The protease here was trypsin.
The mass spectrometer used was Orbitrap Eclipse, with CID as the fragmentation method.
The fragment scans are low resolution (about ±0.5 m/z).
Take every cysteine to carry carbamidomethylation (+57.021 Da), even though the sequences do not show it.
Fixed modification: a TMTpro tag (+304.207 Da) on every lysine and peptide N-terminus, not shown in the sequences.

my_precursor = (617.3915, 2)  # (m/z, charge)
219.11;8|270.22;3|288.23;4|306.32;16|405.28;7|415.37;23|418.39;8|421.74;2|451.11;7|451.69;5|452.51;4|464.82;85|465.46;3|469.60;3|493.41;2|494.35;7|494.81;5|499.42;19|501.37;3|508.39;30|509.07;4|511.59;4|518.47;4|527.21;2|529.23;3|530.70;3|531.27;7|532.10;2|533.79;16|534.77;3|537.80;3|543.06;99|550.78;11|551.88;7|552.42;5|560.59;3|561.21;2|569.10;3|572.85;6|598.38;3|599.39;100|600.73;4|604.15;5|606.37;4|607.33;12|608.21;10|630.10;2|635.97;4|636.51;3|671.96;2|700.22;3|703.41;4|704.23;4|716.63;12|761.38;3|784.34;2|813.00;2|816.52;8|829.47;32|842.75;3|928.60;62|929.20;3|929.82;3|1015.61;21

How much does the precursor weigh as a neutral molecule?
That works out to 1232.768 Da: (m/z − 1.00728) × 2.

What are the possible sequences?
- LIGQIVSSI	99%

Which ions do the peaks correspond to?
m/z 219.11: y2
m/z 306.32: y3
m/z 405.28: y4
m/z 518.47: y5
m/z 703.41: y7
m/z 816.52: y8
m/z 418.39: b1
m/z 531.27: b2
m/z 716.63: b4
m/z 829.47: b5
m/z 928.60: b6
m/z 1015.61: b7
m/z 288.23: y3-18
m/z 532.10: b2 iso1

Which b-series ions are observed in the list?
b1, b2, b4, b5, b6 and b7.

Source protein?
Tubulin alpha-1A chain (Tuba1a, P68369), residues 230 to 238; the same sequence is also encoded elsewhere (other genes: 2).

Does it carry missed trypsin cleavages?
None present.